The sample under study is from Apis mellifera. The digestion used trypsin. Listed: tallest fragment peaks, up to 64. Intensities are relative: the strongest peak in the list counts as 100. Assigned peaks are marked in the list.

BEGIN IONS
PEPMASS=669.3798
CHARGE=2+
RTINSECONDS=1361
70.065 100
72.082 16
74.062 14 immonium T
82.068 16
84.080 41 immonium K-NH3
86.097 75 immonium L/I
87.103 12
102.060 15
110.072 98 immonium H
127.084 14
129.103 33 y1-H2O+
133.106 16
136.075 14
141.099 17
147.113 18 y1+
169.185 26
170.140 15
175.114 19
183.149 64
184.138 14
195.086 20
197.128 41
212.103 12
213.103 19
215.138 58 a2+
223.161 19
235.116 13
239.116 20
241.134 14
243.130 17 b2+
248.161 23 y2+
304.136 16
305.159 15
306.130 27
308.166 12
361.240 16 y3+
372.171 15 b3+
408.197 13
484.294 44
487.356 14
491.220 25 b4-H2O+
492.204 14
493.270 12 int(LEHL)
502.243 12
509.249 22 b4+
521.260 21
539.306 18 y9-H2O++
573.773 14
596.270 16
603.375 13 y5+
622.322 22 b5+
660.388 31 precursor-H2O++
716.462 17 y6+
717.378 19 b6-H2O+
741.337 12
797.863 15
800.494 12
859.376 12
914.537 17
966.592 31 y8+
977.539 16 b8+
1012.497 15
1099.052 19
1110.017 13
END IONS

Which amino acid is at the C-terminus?
The residue is lysine (K).

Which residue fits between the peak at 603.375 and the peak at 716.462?
The spacing comes out at 113.087. That corresponds to leucine or isoleucine (L/I), residue mass 113.084.

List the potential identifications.
ELEHLILEITK, very likely